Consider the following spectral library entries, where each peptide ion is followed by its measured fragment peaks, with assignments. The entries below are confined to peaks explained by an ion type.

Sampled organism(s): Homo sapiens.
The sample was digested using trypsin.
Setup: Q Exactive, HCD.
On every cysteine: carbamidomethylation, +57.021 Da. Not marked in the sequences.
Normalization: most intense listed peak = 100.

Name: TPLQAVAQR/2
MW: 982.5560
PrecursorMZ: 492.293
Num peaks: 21
70.066 61 immonium P
72.082 31 immonium V
74.061 12 a1
84.045 12 immonium Q-NH3
86.097 100 immonium L/I
101.072 8 immonium Q
112.088 6 immonium R-NH3
171.115 22 a2
175.121 25 y1
183.153 12 int(PL-CO)
199.110 12 b2
211.148 8 int(PL)
286.157 8 y2-NH3
294.185 5 b3-H2O
312.195 6 b3
374.221 7 y3
441.771 11 y8++
473.284 8 y4
544.328 26 y5
672.385 28 y6
785.472 15 y7
Chance of being right: 99%

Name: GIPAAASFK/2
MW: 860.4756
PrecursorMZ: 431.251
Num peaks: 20
60.045 7 immonium S
70.066 33 immonium P
84.082 10 immonium K-NH3
86.097 100 immonium L/I
120.082 19 immonium F
129.104 17 y1-H2O
130.088 10 y1-NH3
141.105 7 int(PA-CO)
143.120 30 a2
147.115 19 y1
169.099 6 int(PA)
171.115 7 b2
240.139 4 int(PAA)
294.187 4 y2
346.197 37 y7++
381.217 3 y3
452.254 3 y4
523.293 9 y5
594.330 13 y6
691.384 12 y7
Chance of being right: 99%